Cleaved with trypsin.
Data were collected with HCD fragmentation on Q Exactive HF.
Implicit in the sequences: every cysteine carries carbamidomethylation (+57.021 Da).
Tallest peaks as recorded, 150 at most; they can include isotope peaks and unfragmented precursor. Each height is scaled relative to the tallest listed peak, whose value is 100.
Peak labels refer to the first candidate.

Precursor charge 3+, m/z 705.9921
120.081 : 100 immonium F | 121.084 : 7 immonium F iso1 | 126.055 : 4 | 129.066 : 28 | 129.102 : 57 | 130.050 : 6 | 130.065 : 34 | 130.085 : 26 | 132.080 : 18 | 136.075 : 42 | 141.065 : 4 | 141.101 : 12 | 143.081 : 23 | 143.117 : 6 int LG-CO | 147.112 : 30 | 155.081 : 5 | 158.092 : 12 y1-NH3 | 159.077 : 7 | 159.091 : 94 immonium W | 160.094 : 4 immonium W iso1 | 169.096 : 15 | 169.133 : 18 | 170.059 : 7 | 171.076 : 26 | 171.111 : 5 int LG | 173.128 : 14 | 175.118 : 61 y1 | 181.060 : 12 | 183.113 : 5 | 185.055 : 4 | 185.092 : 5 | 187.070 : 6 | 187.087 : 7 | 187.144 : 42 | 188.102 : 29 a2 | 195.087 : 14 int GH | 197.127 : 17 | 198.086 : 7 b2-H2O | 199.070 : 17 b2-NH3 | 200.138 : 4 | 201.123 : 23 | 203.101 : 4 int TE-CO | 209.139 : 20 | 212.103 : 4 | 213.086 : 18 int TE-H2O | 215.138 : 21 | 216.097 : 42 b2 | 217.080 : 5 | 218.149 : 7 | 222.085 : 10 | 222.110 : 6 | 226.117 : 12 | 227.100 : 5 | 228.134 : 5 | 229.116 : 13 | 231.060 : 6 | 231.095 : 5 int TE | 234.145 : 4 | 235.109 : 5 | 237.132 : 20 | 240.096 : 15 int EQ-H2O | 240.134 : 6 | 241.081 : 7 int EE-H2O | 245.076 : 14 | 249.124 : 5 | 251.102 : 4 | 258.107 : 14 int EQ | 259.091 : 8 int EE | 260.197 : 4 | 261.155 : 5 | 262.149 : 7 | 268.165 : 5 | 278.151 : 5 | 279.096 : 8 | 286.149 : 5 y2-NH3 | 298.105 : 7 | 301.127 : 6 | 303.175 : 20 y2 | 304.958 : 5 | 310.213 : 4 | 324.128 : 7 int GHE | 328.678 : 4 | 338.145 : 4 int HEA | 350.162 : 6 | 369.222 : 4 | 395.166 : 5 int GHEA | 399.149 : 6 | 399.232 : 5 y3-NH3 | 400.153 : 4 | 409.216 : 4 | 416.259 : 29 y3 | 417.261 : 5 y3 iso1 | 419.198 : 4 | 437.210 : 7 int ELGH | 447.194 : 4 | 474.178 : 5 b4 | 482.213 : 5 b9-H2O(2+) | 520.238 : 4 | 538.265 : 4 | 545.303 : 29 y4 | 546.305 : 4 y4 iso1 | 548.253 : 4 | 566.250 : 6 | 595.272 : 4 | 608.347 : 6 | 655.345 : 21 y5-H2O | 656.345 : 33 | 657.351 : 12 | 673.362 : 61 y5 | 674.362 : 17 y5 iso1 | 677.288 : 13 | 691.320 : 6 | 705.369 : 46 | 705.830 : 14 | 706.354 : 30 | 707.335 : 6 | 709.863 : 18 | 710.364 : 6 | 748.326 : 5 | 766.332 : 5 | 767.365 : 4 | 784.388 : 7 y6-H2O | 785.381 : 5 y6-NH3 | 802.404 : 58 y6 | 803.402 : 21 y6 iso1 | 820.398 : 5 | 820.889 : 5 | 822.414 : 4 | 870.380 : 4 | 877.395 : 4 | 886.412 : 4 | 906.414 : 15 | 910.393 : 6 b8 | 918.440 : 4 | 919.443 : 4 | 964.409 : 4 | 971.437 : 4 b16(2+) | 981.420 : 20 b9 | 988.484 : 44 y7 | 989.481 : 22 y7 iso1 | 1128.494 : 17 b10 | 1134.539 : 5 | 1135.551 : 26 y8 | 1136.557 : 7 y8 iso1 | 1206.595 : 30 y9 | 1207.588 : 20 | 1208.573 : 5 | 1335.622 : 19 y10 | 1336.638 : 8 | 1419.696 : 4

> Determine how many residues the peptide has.
17 residues.

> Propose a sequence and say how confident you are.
{"NTEELGHEAFWEQELQR": "very high, 99%"}

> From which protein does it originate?
Ras association domain-containing protein 7 (Rassf7, Q9DD19), residues 170 to 186.

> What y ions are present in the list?
y1, y2, y3, y4, y5, y6, y7, y8, y9 and y10.